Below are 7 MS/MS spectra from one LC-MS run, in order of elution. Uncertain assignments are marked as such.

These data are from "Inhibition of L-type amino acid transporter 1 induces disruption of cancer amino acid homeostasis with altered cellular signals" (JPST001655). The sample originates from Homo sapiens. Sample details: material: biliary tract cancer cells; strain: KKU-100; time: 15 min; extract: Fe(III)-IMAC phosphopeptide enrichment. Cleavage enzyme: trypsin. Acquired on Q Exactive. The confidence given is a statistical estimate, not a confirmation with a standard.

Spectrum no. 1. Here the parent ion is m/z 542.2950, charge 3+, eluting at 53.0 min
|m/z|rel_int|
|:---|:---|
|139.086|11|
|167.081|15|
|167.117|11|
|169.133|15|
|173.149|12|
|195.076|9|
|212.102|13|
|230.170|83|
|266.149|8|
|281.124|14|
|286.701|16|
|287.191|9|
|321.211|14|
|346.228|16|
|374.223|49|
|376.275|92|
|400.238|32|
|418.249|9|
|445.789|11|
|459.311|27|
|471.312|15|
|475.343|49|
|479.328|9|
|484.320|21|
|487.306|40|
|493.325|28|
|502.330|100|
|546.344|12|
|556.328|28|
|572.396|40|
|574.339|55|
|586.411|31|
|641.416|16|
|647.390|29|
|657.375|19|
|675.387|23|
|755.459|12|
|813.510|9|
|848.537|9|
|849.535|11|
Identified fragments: 212.102 = internal-PN, 230.170 = intact tag, 286.701 = y3(2+), 287.191 = b1, 321.211 = y4-98(2+), 346.228 = a2, 374.223 = b2, 376.275 = y1, 459.311 = a3, 475.343 = y2, 487.306 = b3, 546.344 = a4, 556.328 = b4-18, 572.396 = y3, 574.339 = b4, 641.416 = y4-98, 647.390 = a5, 657.375 = b5-18, 675.387 = b5, 755.459 = y5-98
Peptide: [TMT6plex]-GSISTPNS[Phospho]PVK[TMT6plex]
Confidence: 0.99
Calculated mass: 1623.8639 Da
From protein: Tetratricopeptide repeat protein 28 (TTC28, Q96AY4)
Observed mass: 1623.863 Da

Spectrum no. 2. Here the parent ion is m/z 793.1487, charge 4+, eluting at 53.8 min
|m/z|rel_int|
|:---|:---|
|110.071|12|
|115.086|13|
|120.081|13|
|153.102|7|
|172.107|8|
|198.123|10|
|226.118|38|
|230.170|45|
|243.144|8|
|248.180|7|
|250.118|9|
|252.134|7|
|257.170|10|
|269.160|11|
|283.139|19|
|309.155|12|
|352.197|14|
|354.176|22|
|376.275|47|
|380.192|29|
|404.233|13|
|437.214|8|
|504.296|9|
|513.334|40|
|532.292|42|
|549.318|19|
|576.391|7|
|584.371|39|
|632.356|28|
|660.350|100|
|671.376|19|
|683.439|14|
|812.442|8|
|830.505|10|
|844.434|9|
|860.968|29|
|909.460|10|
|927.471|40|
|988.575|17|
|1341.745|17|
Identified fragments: 110.071 = immonium H, 120.081 = immonium F, 198.123 = internal-QP-28, 226.118 = internal-QP, 230.170 = intact tag, 252.134 = internal-PPG, 257.170 = y2(2+), 283.139 = internal-PGQ, 354.176 = internal-QQP, 376.275 = y1, 380.192 = internal-PPGQ, 404.233 = b2, 504.296 = a3, 513.334 = y2, 532.292 = b3, 584.371 = y3, 632.356 = a4, 660.350 = b4, 671.376 = y10(2+), 683.439 = y4, 812.442 = y13(2+), 830.505 = y5, 844.434 = b6, 860.968 = y14(2+), 927.471 = b7-98, 988.575 = y7, 1341.745 = y10
Peptide: [TMT6plex]-SSQQPST[Phospho]PQQAPPGQPQQGTFVAHK[TMT6plex]
Confidence: 0.95
Calculated mass: 3168.5759 Da
From protein: Zinc finger CCCH domain-containing protein 18 (ZC3H18, Q86VM9)
Observed mass: 3168.566 Da

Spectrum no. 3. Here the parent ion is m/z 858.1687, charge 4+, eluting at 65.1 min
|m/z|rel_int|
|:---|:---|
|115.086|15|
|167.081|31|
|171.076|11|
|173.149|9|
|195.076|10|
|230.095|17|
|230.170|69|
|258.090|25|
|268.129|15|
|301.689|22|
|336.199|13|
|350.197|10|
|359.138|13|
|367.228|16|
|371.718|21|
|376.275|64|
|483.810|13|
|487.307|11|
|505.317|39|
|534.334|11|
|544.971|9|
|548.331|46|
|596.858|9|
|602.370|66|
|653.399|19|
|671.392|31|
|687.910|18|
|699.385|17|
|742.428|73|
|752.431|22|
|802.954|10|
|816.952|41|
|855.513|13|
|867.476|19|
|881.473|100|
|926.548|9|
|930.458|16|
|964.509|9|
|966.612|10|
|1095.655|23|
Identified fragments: 230.095 = internal-PC[Carbamidomethyl]-28, 230.170 = intact tag, 258.090 = internal-PC[Carbamidomethyl], 301.689 = y3(2+), 336.199 = y4-98(2+), 359.138 = internal-PC[Carbamidomethyl]T, 367.228 = b1, 371.718 = y5-98(2+), 376.275 = y1, 483.810 = b4(2+), 487.307 = y2-18, 505.317 = y2, 548.331 = b5(2+), 596.858 = b6(2+), 602.370 = y3, 653.399 = b7(2+), 671.392 = y4-98, 687.910 = b8-98(2+), 742.428 = y5-98, 752.431 = b9-98(2+), 816.952 = b10-98(2+), 855.513 = y6-98, 881.473 = b11-98(2+), 926.548 = y7-98, 930.458 = b11(2+), 966.612 = b4, 1095.655 = b5
Peptide: [TMT6plex]-HIK[TMT6plex]EEPLS[Phospho]EEEPC[Carbamidomethyl]TSTAIAS[Phospho]PEK[TMT6plex]
Confidence: 0.99
Calculated mass: 3428.6432 Da
From protein: Nucleolar protein 58 (NOP58, Q9Y2X3)
Observed mass: 3428.646 Da

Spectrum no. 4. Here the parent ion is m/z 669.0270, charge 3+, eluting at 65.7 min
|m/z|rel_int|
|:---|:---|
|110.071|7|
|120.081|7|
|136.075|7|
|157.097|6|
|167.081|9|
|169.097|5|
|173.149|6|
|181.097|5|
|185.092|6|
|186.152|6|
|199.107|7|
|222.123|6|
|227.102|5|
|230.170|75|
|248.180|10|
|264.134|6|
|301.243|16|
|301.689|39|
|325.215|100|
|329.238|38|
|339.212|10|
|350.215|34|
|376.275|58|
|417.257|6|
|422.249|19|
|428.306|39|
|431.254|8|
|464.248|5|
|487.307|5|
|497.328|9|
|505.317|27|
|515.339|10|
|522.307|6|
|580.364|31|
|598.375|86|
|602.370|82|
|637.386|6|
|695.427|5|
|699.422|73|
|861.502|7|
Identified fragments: 157.097 = internal-PS-28, 167.081 = internal-PS-18, 185.092 = internal-PS, 199.107 = internal-EP-28, 227.102 = internal-EP, 230.170 = intact tag, 301.243 = a1, 301.689 = y3(2+), 329.238 = b1, 350.215 = y4(2+), 376.275 = y1, 428.306 = b2, 487.307 = y2-18, 497.328 = b3-18, 505.317 = y2, 515.339 = b3, 598.375 = b4-98, 602.370 = y3, 695.427 = b5-98, 699.422 = y4
Peptide: [TMT6plex]-VVST[Phospho]PPSVTEPPEK[TMT6plex]
Confidence: 0.90
Calculated mass: 2004.0586 Da
From protein: A-kinase anchor protein 1, mitochondrial (AKAP1, Q92667)
Observed mass: 2004.059 Da

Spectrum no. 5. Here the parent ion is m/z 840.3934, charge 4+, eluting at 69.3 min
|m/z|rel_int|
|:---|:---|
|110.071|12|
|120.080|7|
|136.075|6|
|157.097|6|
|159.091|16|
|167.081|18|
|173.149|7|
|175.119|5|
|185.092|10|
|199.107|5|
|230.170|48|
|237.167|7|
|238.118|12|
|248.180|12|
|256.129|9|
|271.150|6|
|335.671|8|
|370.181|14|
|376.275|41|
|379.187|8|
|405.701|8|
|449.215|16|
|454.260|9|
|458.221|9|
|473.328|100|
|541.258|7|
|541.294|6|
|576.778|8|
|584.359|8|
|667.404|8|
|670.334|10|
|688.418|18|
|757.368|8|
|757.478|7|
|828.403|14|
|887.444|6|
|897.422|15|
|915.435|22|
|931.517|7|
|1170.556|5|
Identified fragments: 110.071 = immonium H, 157.097 = internal-SP-28, 159.091 = immonium W, 167.081 = internal-SP-18, 185.092 = internal-SP, 199.107 = internal-PT, 230.170 = intact tag, 237.167 = y2(2+), 238.118 = internal-ASP-18, 256.129 = internal-ASP, 271.150 = b3(2+), 335.671 = b4(2+), 370.181 = b5-18(2+), 376.275 = y1, 379.187 = b5(2+), 405.701 = b6-18(2+), 449.215 = b7-18(2+), 454.260 = b2, 458.221 = b7(2+), 473.328 = y2, 541.258 = b9-98(2+), 541.294 = b3, 576.778 = b10-98(2+), 584.359 = y3-17, 670.334 = b4, 688.418 = y4, 757.368 = b5, 828.403 = b6, 887.444 = a7, 897.422 = b7-18, 915.435 = b7, 931.517 = y6
Peptide: [TMT6plex]-SHSESASPS[Phospho]ALSSSPNNLS[Phospho]PTGWSQPK[TMT6plex]
Confidence: 0.20
Could also be: [TMT6plex]-SHSESASPS[Phospho]ALSSS[Phospho]PNNLSPTGWSQPK[TMT6plex] (confidence 0.15); [TMT6plex]-SHSESASPSALSSS[Phospho]PNNLS[Phospho]PTGWSQPK[TMT6plex] (confidence 0.10); [TMT6plex]-SHSESAS[Phospho]PSALSSSPNNLS[Phospho]PTGWSQPK[TMT6plex] (confidence 0.05)
The site of the modification is ambiguous.
Observed mass: 3357.544 Da

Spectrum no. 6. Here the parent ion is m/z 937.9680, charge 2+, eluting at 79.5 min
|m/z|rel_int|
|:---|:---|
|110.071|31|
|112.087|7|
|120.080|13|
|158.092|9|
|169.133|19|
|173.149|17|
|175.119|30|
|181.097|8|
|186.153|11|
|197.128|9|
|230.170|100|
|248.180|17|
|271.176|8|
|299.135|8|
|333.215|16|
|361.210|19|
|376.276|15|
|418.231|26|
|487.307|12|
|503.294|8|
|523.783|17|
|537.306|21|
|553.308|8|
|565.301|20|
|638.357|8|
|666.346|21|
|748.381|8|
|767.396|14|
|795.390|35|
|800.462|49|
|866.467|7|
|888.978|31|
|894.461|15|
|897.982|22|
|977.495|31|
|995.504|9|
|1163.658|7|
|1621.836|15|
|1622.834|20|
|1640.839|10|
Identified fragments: 112.087 = immonium R-17, 120.080 = immonium F, 158.092 = y1-17, 169.133 = internal-PV-28, 175.119 = y1, 197.128 = internal-PV, 230.170 = intact tag, 271.176 = y2-17, 333.215 = a1, 361.210 = b1, 418.231 = b2, 503.294 = y5, 537.306 = a3, 565.301 = b3, 638.357 = a4, 666.346 = b4, 767.396 = a5, 795.390 = b5, 800.462 = y8, 866.467 = a6, 888.978 = precursor-98(2+), 894.461 = b6, 977.495 = b7-98
Peptide: [TMT6plex]-MGFTEVT[Phospho]PVTGASLR
Confidence: 0.95
Calculated mass: 1873.9212 Da
From protein: Double-stranded RNA-specific adenosine deaminase (ADAR, P55265)
Observed mass: 1873.921 Da

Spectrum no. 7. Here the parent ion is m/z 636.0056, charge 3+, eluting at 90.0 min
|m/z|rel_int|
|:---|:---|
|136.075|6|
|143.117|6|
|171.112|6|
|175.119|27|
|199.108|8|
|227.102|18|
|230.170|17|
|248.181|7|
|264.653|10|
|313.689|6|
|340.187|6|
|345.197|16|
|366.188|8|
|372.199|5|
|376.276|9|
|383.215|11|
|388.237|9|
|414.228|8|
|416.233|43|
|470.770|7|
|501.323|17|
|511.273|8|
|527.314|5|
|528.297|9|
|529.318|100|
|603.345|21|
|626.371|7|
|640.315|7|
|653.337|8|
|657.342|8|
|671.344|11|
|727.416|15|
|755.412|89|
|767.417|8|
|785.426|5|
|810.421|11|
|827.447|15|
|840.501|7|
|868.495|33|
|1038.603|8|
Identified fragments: 143.117 = internal-LG-28, 171.112 = internal-LG, 175.119 = y1, 199.108 = internal-PE-28, 227.102 = internal-PE, 230.170 = intact tag, 264.653 = y5-98(2+), 340.187 = internal-LPE, 345.197 = b1, 388.237 = a2, 414.228 = y8-98(2+), 416.233 = b2, 470.770 = y9-98(2+), 501.323 = a3, 527.314 = y10-98(2+), 528.297 = y5-98, 529.318 = b3, 603.345 = precursor-98(3+), 626.371 = b4, 657.342 = y6-98, 727.416 = a5, 755.412 = b5, 827.447 = y8-98, 840.501 = a6, 868.495 = b6, 1038.603 = b8
Peptide: [TMT6plex]-DALPELLGLEAGS[Phospho]RR
Confidence: 0.99
Calculated mass: 1904.9924 Da
From protein: Ribosome biogenesis protein SLX9 homolog (SLX9, Q9NSI2)
Observed mass: 1904.995 Da